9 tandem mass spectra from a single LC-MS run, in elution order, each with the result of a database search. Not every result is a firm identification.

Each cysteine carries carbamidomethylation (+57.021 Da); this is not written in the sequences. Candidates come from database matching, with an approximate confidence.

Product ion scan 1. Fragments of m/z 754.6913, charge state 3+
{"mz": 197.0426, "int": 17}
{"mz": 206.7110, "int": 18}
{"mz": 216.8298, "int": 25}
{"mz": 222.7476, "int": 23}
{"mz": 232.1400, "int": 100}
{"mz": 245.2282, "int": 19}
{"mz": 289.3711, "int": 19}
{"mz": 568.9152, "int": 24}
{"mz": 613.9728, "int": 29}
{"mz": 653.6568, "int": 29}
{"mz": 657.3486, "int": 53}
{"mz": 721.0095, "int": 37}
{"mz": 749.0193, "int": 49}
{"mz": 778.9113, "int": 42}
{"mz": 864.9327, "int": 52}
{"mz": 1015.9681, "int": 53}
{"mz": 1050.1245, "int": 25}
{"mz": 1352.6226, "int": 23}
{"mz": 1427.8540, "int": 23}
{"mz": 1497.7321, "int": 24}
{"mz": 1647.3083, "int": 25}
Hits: {"TSDTEGDKDKPSSNRPSLDGR": 0.60}
Neutral mass: 2261.052 Da
Interpreted peaks:
232.14,y2
1015.97,b19++
657.35,y12++
864.93,y16++
749.02,prec-NH3+++
778.91,y14++
721.01,y20+++
653.66,y18+++

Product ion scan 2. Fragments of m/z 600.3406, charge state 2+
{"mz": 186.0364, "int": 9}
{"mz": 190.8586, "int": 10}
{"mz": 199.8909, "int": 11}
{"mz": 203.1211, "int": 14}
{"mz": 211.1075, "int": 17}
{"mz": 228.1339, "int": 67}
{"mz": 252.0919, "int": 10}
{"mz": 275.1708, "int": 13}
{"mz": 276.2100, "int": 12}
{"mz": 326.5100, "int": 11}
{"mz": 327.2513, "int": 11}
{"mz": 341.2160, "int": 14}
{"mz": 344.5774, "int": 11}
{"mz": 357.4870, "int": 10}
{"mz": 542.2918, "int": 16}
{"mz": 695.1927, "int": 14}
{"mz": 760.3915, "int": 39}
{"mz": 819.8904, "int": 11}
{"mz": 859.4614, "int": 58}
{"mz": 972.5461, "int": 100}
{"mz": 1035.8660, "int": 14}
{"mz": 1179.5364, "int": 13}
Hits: {"VQLVDQNKGAK": 0.90}
PTMs: none | Theoretical neutral mass: 1198.6670 Da | Share of listed intensity explained: 67% | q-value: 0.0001 | Neutral mass: 1198.667 Da
Interpreted peaks:
972.55,y9
228.13,b2
859.46,y8
760.39,y7
211.11,b2-NH3
542.29,y10-NH3++
341.22,b3
275.17,y3

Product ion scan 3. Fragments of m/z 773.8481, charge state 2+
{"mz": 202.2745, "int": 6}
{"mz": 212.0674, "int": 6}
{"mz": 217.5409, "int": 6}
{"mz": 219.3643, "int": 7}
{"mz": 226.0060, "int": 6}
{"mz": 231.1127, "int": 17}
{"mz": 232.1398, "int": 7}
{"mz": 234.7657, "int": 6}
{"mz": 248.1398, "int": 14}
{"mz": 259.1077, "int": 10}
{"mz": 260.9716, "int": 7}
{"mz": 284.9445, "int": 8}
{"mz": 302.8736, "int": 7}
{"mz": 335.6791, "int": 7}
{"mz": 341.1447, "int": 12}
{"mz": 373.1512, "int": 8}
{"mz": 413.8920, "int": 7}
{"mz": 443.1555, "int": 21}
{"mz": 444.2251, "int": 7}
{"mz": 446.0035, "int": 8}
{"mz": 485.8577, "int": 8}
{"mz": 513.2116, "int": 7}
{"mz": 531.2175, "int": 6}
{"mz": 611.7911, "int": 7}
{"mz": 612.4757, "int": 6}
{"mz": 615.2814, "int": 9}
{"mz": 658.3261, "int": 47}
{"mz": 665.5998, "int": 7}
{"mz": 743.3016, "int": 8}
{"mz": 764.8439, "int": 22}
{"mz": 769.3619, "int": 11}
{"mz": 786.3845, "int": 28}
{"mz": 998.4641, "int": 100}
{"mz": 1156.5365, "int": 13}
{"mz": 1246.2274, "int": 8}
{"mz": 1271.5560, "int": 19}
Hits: {"QFDSAPDQPQNSGR": 0.90}
PTMs: none | Theoretical neutral mass: 1545.6808 Da | Share of listed intensity explained: 63% | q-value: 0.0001 | Neutral mass: 1545.682 Da
Interpreted peaks:
998.46,y9
658.33,y6
786.38,y7
764.84,prec-H2O++
1271.56,y12
248.14,a2
1156.54,y11
341.14,internal PDQ
769.36,y7-NH3
259.11,b2-NH3
743.30,b7-H2O
373.15,b3-H2O
232.14,y2
531.22,b5-H2O

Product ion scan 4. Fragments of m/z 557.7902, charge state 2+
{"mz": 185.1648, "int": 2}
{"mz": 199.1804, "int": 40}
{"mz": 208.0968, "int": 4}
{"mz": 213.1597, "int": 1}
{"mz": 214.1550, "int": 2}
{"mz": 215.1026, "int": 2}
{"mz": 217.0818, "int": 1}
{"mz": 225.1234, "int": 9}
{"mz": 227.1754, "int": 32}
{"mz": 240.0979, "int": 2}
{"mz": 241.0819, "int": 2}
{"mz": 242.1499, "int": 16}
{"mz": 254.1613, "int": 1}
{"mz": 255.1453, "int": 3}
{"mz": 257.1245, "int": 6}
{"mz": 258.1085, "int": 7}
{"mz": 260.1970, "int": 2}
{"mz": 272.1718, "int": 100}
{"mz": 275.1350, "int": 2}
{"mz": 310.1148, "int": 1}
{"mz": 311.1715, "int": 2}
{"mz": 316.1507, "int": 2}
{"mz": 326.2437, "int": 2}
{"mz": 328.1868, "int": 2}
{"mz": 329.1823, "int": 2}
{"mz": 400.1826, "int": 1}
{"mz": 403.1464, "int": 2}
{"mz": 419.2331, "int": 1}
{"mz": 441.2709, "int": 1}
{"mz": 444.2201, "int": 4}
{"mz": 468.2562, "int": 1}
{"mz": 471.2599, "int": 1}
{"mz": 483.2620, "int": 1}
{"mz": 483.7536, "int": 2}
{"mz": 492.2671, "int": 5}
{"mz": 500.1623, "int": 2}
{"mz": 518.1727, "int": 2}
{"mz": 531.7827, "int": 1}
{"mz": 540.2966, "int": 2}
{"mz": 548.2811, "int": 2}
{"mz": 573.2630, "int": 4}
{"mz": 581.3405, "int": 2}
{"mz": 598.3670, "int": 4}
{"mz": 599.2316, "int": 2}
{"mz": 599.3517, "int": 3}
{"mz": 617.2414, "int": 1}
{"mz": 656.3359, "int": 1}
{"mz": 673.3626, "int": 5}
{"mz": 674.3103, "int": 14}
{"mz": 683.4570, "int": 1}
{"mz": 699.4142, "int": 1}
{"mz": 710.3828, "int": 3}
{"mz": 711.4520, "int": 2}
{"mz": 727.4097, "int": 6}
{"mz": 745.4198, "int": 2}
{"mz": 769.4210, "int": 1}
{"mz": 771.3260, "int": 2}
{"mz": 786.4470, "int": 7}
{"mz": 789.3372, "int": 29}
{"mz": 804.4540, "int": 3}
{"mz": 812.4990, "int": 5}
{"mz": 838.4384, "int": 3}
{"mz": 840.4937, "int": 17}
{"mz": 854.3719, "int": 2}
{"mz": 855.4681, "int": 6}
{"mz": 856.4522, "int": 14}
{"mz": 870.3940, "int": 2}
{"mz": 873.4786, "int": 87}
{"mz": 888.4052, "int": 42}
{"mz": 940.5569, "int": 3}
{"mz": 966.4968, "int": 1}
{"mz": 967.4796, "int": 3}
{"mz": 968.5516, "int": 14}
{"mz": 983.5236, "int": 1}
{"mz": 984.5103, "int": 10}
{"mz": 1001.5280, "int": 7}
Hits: {"LLVDTEGDPR": 0.99}
PTMs: none | Theoretical neutral mass: 1113.5666 Da | Share of listed intensity explained: 49% | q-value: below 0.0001 | Neutral mass: 1113.566 Da
Interpreted peaks:
272.17,y2
888.41,y8
199.18,a2
227.18,b2
789.34,y7
674.31,y6
573.26,y5
444.22,y4
255.15,y2-NH3
215.10,internal VD
185.16,internal LV-CO
403.15,internal DTEG
326.24,b3
870.39,y8-H2O
771.33,y7-H2O
328.19,internal LVD
316.15,internal VDT
213.16,internal LV
441.27,b4
217.08,internal DT
254.16,y2-H2O
Probable co-eluting peptide: LQSLRLEQQ, 2+, precursor 557.81. Ions: b2 242.15, y2 275.14, b3 329.18, b5 598.37, y5 673.36, b6 711.45, y6 786.45, b7 840.49, y7 873.48, b8 968.55

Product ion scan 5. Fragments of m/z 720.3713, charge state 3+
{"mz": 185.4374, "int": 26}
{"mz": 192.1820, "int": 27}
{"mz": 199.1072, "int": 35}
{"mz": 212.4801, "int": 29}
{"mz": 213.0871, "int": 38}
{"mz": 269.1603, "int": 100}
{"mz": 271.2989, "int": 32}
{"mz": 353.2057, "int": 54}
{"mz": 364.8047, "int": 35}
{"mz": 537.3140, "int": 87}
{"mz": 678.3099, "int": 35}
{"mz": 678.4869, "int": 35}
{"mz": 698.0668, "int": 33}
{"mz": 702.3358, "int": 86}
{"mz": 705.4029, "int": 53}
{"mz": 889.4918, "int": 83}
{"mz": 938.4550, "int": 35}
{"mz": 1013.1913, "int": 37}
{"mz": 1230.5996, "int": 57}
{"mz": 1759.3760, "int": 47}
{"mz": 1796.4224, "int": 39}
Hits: {"LKPDLDPDTSSTPSPAPPPAR": 0.60}
Neutral mass: 2158.092 Da
Interpreted peaks:
269.16,y5++
537.31,y5
889.49,y9
353.21,y7++
705.40,y7

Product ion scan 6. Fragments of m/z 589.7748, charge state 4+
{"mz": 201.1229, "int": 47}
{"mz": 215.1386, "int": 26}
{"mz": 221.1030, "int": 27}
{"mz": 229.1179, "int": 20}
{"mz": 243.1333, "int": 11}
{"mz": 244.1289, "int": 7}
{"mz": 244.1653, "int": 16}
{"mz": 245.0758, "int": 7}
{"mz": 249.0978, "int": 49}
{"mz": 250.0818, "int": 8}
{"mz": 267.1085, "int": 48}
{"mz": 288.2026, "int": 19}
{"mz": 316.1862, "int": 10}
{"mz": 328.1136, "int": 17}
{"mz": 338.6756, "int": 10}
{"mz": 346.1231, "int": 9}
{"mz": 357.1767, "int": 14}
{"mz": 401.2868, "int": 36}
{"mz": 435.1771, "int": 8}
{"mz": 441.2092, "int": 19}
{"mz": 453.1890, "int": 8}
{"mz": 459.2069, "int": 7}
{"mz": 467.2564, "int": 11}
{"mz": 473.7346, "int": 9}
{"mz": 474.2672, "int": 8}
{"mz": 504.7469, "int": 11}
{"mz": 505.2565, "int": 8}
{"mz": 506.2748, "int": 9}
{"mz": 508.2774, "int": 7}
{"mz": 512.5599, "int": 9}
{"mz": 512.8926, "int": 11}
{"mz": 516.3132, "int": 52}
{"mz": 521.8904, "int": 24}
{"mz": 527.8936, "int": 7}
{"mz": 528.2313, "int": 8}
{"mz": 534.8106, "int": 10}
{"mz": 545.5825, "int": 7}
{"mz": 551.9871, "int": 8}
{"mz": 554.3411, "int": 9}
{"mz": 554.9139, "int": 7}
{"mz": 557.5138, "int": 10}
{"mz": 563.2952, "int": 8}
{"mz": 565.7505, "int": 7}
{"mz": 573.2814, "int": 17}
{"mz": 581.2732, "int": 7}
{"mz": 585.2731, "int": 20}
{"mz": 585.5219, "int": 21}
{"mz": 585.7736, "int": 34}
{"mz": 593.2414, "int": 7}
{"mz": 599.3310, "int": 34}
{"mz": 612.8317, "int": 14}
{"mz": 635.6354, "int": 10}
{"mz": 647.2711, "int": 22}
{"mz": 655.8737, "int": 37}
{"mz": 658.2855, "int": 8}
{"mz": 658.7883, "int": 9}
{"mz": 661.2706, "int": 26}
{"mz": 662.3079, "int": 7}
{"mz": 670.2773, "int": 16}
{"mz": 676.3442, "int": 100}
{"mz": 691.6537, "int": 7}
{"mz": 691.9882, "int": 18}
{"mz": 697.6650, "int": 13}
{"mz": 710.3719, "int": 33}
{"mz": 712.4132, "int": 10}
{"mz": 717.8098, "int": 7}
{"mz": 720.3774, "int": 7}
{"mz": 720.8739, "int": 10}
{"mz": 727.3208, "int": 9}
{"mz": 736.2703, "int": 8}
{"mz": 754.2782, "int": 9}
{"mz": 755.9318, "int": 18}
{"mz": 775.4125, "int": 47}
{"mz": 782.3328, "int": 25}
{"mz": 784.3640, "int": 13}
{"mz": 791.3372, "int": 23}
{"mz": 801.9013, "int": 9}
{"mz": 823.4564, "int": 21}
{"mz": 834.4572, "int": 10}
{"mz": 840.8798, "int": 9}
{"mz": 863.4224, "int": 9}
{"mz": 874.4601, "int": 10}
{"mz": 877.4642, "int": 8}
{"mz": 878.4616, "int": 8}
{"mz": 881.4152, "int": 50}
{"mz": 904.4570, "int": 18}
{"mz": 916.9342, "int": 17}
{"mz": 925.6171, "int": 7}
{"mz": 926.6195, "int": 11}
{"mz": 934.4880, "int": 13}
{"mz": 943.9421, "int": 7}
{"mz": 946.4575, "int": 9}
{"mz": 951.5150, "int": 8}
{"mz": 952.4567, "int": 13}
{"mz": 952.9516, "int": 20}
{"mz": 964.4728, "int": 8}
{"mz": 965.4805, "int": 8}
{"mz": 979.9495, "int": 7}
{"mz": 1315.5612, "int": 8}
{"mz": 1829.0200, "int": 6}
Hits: {"EHWADDYERHLEVCDILR": 0.99}
PTMs: only the fixed ones | Theoretical neutral mass: 2355.0702 Da | Share of listed intensity explained: 51% | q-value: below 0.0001 | Neutral mass: 2355.070 Da
Interpreted peaks:
676.34,y5
516.31,y4
249.10,b2-H2O
267.11,b2
775.41,y6
201.12,internal EV-CO
401.29,y3
585.77,prec-NH3++++ isotope
215.14,internal LE-CO
661.27,b10-H2O++
782.33,b12-H2O++
791.34,b12++
585.52,prec-NH3++++
229.12,internal EV
952.95,y15++ isotope
585.27,prec-H2O++++
288.20,y2
904.46,y7
916.93,y14++
573.28,y13+++
670.28,b10++
952.46,y15++
243.13,internal LE
720.87,y11++ isotope
338.68,y5++
557.51,y17++++
840.88,b13++
801.90,y12++
754.28,b6
736.27,b6-H2O
435.18,b3-H2O
453.19,b3
528.23,b12+++ isotope
943.94,y15-NH3++
717.81,b11-H2O++
527.89,b12+++
720.38,y11++

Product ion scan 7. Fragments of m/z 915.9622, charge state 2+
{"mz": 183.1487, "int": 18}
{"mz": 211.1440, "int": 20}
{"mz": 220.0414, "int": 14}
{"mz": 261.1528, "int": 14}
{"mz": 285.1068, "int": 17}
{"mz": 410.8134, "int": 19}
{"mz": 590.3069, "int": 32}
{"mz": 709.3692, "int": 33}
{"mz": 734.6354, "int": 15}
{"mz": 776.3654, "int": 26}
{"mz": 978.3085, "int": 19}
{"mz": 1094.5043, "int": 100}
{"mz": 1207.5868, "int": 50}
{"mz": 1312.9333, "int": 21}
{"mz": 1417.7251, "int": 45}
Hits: {"VAGGEPLLGNFADAAAAMR": 0.90}
PTMs: none | Theoretical neutral mass: 1829.9094 Da | Share of listed intensity explained: 73% | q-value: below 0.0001 | Neutral mass: 1829.910 Da
Interpreted peaks:
1094.50,y11
1207.59,y12
1417.73,y14
709.37,y14++
590.31,y6
776.37,y8
211.14,internal PL
183.15,internal PL-CO

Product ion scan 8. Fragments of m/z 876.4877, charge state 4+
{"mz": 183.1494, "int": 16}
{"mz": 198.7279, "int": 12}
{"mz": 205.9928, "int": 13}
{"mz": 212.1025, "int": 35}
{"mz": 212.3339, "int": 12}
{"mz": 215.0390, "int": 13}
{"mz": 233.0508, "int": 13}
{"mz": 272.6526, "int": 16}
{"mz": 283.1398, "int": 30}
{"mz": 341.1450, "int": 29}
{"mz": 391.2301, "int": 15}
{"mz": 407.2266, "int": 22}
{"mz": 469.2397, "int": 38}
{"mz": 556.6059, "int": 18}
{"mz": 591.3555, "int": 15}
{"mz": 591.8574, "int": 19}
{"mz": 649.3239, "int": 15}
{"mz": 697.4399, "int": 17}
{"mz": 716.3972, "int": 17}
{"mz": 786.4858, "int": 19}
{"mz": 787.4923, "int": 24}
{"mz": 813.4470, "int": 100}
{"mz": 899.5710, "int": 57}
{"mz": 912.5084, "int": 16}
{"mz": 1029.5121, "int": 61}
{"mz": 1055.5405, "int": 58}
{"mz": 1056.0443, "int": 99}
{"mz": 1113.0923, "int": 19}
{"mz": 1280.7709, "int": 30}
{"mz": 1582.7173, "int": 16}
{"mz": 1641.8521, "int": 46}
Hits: {"KVALGAFVLPNAVIPNEKPLQDFEVPLEAVER": 0.90}
PTMs: none | Theoretical neutral mass: 3501.9235 Da | Share of listed intensity explained: 69% | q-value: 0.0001 | Neutral mass: 3501.922 Da
Interpreted peaks:
813.45,y7
1056.04,y18++ isotope
1055.54,y18++
899.57,b9
1641.85,y14
469.24,internal PNEK
212.10,internal PN
1280.77,b13
283.14,internal PNA
341.15,internal PNE
407.23,y7++
786.49,b8
591.86,b12++ isotope
716.40,y6
912.51,y8
591.36,b12++

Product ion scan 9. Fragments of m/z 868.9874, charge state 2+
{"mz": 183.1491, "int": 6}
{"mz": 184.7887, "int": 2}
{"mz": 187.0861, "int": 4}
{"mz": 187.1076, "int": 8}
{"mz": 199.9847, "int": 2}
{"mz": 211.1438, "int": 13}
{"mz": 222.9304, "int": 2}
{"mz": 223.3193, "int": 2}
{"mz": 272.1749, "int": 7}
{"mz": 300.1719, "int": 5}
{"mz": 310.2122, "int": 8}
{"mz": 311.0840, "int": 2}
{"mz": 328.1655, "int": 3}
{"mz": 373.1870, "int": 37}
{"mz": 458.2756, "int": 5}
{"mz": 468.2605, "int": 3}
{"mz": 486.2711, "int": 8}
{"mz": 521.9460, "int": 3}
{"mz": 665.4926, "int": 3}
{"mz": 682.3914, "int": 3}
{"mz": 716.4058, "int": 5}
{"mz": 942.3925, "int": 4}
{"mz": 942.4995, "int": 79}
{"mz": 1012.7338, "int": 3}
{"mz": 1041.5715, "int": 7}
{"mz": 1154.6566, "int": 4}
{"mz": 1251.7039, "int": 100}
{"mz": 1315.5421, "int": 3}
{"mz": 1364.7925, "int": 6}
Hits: {"SVWLPLVPELTAANAR": 0.90}
PTMs: none | Theoretical neutral mass: 1735.9621 Da | Share of listed intensity explained: 89% | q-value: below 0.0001 | Neutral mass: 1735.960 Da
Interpreted peaks:
1251.70,y12
942.50,y9
373.19,b3
211.14,internal LP
486.27,b4
187.11,b2
310.21,internal PLV
272.17,internal WL-CO
1041.57,y10
1364.79,y13
183.15,internal LP-CO
300.17,internal WL
716.41,y7
458.28,a4
1154.66,y11
468.26,b4-H2O

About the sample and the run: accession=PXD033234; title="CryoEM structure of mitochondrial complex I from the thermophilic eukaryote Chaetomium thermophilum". Sample from Thermochaetoides thermophila. Purified complex I reduced with TCEP, alkylated with IAA, digested on S-Trap, C18 desalted; nanoLC on 50 cm C18 column, 45 min gradient, Orbitrap Fusion Lumos data-dependent HCD. Experimental condition: material: purified mitochondrial complex I. Digestion was done with trypsin. Data were collected with HCD fragmentation on Orbitrap Fusion Lumos.